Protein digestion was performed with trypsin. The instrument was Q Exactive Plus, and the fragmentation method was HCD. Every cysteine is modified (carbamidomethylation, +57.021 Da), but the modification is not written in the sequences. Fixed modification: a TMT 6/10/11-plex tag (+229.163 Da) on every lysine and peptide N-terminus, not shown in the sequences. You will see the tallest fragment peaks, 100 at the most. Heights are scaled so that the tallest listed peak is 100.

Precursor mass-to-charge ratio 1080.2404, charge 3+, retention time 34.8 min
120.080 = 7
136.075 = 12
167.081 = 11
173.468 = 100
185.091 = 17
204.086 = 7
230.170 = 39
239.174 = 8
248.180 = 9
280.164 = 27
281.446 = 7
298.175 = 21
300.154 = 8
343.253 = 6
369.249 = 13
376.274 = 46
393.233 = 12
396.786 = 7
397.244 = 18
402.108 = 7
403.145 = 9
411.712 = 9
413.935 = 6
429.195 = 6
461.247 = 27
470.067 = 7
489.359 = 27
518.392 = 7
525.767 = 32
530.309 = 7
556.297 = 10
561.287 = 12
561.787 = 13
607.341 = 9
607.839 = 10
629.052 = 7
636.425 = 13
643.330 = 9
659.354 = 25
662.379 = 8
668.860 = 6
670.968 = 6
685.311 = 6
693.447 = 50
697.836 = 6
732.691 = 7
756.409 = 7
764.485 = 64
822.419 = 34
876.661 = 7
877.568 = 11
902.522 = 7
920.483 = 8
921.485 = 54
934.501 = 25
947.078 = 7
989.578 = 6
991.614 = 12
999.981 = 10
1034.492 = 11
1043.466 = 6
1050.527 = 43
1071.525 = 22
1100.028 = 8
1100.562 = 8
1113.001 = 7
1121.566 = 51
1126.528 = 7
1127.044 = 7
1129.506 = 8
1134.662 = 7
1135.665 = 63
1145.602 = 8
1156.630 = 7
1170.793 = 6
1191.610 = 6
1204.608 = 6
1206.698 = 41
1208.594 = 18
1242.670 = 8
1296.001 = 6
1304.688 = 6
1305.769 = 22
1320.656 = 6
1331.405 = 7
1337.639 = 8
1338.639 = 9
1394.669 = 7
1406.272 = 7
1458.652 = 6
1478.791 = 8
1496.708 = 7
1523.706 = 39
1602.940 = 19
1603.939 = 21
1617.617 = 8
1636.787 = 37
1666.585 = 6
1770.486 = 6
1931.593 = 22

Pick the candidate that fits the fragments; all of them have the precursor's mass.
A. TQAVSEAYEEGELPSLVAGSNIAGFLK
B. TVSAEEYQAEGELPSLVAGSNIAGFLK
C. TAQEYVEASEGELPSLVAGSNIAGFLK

Select C (TAQEYVEASEGELPSLVAGSNIAGFLK).

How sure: almost certain
Matched peaks: 376.274 (y1), 489.359 (y2), 636.425 (y3), 693.447 (y4), 764.485 (y5), 877.568 (y6), 991.614 (y7), 1135.665 (y9), 1206.698 (y10), 1305.769 (y11), 1602.940 (y14), 530.309 (b3), 659.354 (b4), 822.419 (b5), 921.485 (b6), 1050.527 (b7), 1121.566 (b8), 1208.594 (b9), 1337.639 (b10), 1394.669 (b11), 1523.706 (b12), 1636.787 (b13), 167.081 (int(PS-H2O)), 185.091 (int(PS)), 280.164 (int(LPS-H2O)), 298.175 (int(LPS)), 300.154 (int(VEA)), 397.244 (int(PSLV)), 403.145 (int(SEGE)), 429.195 (int(EGEL)), 120.080 (Imm-F), 136.075 (Imm-Y), 230.170 (cleaved tag), 1338.639 (b10 isotope), 1603.939 (y14 isotope)